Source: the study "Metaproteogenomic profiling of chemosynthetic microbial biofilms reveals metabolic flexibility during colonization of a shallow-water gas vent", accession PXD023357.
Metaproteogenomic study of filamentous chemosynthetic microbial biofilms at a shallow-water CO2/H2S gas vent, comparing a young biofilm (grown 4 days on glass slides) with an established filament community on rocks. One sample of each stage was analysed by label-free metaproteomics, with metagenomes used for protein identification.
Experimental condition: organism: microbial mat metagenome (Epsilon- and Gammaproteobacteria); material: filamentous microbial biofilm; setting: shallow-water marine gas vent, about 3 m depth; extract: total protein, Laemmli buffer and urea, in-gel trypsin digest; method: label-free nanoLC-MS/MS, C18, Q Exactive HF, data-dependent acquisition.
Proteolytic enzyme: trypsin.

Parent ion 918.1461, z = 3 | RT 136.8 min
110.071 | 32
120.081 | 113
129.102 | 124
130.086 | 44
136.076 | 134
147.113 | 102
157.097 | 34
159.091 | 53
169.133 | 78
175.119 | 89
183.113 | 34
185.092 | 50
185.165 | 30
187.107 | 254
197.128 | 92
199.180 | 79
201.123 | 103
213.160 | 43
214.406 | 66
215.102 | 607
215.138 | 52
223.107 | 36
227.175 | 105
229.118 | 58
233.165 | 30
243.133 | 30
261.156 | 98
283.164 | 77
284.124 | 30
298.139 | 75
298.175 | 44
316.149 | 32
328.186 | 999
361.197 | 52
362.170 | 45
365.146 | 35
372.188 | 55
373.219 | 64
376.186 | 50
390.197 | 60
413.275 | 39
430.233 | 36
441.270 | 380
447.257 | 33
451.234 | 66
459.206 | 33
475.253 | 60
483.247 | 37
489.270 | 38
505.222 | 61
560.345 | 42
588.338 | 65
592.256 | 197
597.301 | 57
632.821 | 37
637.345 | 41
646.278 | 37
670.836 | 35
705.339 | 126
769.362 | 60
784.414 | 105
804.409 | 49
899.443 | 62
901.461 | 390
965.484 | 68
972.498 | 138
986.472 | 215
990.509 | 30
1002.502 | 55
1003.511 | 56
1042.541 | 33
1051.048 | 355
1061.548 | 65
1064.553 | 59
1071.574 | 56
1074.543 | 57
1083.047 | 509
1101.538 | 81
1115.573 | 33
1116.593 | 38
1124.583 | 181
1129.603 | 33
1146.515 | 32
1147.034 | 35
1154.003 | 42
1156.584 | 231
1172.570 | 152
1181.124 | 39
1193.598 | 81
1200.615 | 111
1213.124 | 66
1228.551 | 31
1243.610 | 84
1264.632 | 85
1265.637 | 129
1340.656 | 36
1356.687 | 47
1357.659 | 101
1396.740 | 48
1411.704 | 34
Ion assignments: y1+ (147.11); y2+ (261.16); y3+ (390.20); y4+ (505.22); y5+ (592.26); y6+ (705.34); y7+ (804.41); y8+ (901.46); y8++ (451.23); y9+ (972.50); y10+ (1101.54); y11+ (1200.62); y13+ (1396.74); y20++ (1083.05); y21++ (1156.58); y22++ (1213.12); b2+ (215.10); b3+ (328.19); b4+ (441.27); b5+ (588.34); b12+ (1356.69); y1-H2O+ (129.10); y1-NH3+ (130.09); y3-H2O+ (372.19); y20-CH4SO++ (1051.05); y20-NH3++ (1074.54); y21-CH4SO++ (1124.58); y22-CH4SO++ (1181.12); b9-NH3+ (1042.54); a2+ (187.11); a4+ (413.28); a5+ (560.35); int PV-CO (169.13); int IS-H2O (183.11); int VL-CO (185.17); int PV (197.13); int LL-CO (199.18); int IS (201.12); int VL (213.16); int LL (227.18); int VE (229.12); int PEA (298.14); int ISD (316.15); imm(F) (120.08)
Best match: DVLLFPAM[Oxidation]RPEAPVVEAPVISDENK (99%)
Modifications: oxidation on M8
Chemical formula: C123H198N30O39S
Precursor mass error: +0.4 ppm
Explained intensity: 67%
Bond coverage: 16 of 24